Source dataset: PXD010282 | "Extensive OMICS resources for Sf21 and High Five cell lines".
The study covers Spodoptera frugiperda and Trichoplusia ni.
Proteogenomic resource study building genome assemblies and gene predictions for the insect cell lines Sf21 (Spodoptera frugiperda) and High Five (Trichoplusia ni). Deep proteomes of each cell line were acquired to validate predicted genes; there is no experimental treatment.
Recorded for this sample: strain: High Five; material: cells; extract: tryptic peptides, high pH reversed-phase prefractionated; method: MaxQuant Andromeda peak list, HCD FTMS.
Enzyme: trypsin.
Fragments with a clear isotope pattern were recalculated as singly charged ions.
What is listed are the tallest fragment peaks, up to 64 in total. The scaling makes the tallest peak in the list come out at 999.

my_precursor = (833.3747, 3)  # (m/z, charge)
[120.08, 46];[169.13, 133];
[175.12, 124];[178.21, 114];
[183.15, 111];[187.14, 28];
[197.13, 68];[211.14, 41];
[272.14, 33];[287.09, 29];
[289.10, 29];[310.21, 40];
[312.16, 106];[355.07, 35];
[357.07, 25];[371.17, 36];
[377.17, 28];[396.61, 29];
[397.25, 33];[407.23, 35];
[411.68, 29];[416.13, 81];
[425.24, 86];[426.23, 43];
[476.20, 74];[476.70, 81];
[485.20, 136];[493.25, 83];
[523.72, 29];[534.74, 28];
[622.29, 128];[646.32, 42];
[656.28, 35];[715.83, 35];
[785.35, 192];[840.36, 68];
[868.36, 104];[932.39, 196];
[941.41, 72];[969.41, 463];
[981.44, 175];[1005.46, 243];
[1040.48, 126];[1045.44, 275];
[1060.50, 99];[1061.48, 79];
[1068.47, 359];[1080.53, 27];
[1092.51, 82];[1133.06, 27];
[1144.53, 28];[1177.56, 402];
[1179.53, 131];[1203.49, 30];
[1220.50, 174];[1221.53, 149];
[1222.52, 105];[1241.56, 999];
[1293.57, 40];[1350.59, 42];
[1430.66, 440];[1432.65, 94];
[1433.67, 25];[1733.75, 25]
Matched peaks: 120.08 [imm F], 175.12 [y1], 272.14 [b2], 310.21 [internal VPI], 371.17 [internal PIC(+57.02)], 377.17 [b6^2], 411.68 [b7-H2O^2], 476.20 [b8-H2O^2], 476.70 [b8-NH3^2], 485.20 [b8^2], 493.25 [y4], 534.74 [b9^2], 622.29 [y5], 715.83 [y11^2], 785.35 [y6], 840.36 [b7], 941.41 [a8], 969.41 [b8], 1040.48 [a9], 1060.50 [y8], 1068.47 [b9], 1203.49 [y9-NH3], 1220.50 [y9], 1430.66 [y11]
Best match: DRHETNSEVPIC(+57.02)QFYEGFNR
Confidence: confident, 99%
Calculated monoisotopic mass: 2497.1081 Da; Precursor error: -2.3 ppm; Share of listed intensity explained: 40%; Cleavages seen: 11 of 19; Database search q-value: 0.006; Source protein: General transcription and DNA repair factor IIH helicase subunit XPD (LOC113493797, A0A7E5VH90)